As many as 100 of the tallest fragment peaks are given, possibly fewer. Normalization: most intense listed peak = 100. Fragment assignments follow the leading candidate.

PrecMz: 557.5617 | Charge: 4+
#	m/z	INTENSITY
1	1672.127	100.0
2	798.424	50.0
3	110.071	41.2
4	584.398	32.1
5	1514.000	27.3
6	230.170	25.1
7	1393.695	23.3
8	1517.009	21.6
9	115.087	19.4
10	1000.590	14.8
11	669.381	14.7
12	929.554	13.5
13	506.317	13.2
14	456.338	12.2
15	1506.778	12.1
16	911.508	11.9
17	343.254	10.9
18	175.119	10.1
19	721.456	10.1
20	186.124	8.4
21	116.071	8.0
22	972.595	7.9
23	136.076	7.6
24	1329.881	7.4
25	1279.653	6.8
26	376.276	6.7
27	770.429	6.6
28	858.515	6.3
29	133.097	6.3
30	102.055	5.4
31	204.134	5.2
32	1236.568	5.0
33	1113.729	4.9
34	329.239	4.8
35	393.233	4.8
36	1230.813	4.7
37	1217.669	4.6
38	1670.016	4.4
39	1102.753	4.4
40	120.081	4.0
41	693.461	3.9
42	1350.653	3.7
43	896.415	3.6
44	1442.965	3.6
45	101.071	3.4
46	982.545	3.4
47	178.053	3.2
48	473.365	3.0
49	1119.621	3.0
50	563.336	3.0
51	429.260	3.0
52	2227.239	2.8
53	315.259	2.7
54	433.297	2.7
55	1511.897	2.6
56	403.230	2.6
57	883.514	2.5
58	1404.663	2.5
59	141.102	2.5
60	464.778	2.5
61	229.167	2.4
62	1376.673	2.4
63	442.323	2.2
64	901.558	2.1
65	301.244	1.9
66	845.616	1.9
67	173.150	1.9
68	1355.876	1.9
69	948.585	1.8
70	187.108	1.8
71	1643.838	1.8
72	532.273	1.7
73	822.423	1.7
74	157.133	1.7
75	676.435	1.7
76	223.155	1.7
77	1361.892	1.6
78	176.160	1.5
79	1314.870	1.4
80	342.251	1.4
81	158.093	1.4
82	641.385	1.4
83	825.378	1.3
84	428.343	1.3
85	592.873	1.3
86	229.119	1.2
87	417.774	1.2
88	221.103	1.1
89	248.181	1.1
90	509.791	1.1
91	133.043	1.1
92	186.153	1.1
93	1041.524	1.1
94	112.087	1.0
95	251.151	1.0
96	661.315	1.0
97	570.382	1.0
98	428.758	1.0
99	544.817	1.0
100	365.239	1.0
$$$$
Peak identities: 175.119 is y1, 403.230 is y3, 532.273 is y4, 661.315 is y5, 509.791 is y6^2+, 1119.621 is y7, 1279.653 is y8, 1393.695 is y9, 1506.778 is y10, 1643.838 is y11, 822.423 is y11^2+, 343.254 is b1, 456.338 is b2, 584.398 is b3, 721.456 is b4, 417.774 is b5^2+, 948.585 is b6, 158.093 is y1-NH3, 1376.673 is y9-NH3, 315.259 is a1, 428.343 is a2, 693.461 is a4, 2227.239 is precursor, 101.071 is Q immonium, 102.055 is E immonium, 110.071 is H immonium, 112.087 is R-NH3 immonium, 133.043 is C(cam) immonium, 230.170 is whole tag
Rank 1: (tmt)-LLQHLNC(cam)TK(tmt)EEVER (99%)
Elemental formula: C90[13C]8H165N25[15N]2O29S
Monoisotopic mass: 2226.2196 Da
Mass error: -0.9 ppm
Cleavages seen: 12 of 13
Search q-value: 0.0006
Protein's organism: Homo sapiens
Order not fixed by the main ion series: V12-E13

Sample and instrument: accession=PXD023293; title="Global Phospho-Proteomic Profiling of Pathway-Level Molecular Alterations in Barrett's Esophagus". Biological source: Homo sapiens. Conditions of this sample: material: esophageal biopsy; multiplexed: Barrett's esophagus, paired adjacent normal and non-Barrett's control biopsies. The digest was prepared with trypsin. Measured on Q Exactive HF-X. Fragment peaks have been charge-reduced to 1+ wherever their charge could be determined.